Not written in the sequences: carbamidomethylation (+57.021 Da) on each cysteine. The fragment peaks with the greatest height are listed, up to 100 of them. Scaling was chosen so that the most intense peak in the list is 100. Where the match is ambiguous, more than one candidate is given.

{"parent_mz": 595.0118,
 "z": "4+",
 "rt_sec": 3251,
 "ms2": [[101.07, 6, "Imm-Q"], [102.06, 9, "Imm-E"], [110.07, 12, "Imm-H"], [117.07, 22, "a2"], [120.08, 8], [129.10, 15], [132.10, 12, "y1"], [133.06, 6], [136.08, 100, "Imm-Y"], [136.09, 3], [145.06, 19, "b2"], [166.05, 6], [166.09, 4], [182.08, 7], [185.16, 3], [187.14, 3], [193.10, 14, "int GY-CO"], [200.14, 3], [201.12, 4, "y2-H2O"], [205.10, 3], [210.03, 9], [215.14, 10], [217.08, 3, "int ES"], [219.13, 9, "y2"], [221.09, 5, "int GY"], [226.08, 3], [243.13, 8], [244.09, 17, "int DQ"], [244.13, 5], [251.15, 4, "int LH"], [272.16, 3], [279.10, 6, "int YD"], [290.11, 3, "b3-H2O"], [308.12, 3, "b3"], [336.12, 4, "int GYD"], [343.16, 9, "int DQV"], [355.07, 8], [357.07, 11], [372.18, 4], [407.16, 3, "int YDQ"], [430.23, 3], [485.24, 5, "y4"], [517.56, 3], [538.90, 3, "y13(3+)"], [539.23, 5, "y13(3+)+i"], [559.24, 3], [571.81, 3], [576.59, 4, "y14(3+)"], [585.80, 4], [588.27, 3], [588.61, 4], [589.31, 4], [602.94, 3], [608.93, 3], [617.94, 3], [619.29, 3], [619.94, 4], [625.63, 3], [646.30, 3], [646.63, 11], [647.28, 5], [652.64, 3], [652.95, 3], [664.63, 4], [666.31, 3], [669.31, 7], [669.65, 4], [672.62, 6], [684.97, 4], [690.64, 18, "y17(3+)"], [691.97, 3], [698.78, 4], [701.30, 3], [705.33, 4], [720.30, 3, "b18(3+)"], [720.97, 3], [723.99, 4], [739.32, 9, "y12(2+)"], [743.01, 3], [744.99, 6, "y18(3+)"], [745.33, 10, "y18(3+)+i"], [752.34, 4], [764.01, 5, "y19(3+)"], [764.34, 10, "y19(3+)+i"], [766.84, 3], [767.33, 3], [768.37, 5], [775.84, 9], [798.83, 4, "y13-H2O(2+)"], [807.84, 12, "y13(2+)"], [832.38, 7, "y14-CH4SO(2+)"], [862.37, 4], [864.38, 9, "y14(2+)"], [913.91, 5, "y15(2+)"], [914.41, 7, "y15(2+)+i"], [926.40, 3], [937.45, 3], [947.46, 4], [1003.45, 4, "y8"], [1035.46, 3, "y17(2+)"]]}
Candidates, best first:
1) SGYDQVLHEDETTNRM[+15.9949]HESL - 99%
PTMs: oxidation on M16
Theoretical neutral mass: 2376.0288 Da
Precursor mass error: -4.5 ppm
Intensity explained: 58%
Backbone bonds with an ion: 11 of 19
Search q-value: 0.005
Organism: Homo sapiens

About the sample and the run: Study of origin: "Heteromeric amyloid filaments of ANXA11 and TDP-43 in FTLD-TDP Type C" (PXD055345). The sample comes from Homo sapiens. Recorded for this sample: material: prefrontal cortex, sarkosyl-insoluble filament extract; clinical group: FTLD-TDP type C; extract: sarkosyl-insoluble, chymotrypsin digest; fraction: 1. The proteins had been digested by chymotrypsin. Acquisition details: instrument Q Exactive Plus, fragmentation HCD.